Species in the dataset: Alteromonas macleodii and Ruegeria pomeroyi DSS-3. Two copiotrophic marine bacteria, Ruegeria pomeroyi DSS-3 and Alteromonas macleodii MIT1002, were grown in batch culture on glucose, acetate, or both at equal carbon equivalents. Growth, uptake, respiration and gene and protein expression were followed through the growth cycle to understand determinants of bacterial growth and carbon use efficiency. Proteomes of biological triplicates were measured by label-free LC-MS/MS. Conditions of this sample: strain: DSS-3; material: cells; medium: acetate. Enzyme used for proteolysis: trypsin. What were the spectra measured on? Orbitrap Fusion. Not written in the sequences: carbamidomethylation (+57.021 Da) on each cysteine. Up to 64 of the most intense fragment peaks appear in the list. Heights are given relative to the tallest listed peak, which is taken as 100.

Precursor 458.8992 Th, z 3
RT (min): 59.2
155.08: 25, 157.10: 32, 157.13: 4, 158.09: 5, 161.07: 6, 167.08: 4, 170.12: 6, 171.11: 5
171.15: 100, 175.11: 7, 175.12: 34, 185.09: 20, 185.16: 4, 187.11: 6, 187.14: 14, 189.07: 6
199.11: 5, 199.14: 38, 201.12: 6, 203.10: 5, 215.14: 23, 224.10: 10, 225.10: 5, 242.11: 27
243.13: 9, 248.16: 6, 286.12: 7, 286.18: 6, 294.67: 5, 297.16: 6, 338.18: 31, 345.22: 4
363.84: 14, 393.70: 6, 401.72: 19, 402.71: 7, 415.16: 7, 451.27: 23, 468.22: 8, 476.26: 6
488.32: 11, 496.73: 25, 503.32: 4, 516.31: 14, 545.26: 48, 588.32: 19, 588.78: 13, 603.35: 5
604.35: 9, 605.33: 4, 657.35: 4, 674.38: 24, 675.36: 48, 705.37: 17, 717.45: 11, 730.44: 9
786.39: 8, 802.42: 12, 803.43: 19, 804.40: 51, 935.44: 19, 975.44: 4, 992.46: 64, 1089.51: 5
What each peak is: int. PG (155.08) | int. SP-CO (157.10) | y1-NH3 (158.09) | int. GM-CO (161.07) | int. SP-H2O (167.08) | a2 (171.15) | y1 (175.12) | int. SP (185.09) | int. VS (187.11) | int. GM (189.07) | b2 (199.14) | int. SPG-H2O (224.10) | int. SH (225.10) | int. SPG (242.11) | int. PGM (286.12) | b3 (286.18) | y4^2+ (294.67) | y2 (338.18) | y9^3+ (363.84) | y6-H2O^2+ (393.70) | int. PGME (415.16) | y3 (451.27) | y7^2+ (468.22) | y8^2+ (496.73) | y9^2+ (545.26) | y4 (588.32) | y10^2+ (588.78) | y5-H2O (657.35) | y5 (675.36) | y6-H2O (786.39) | y6 (804.40) | y7 (935.44) | y8-NH3 (975.44) | y8 (992.46) | y9 (1089.51)
Leading candidate: VVSPGMESHLYR
Confidence in the match: 0.99
Elemental formula: C60H95N17O18S
Bond coverage: 10 of 11
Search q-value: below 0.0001
Observed mass: 1373.676 Da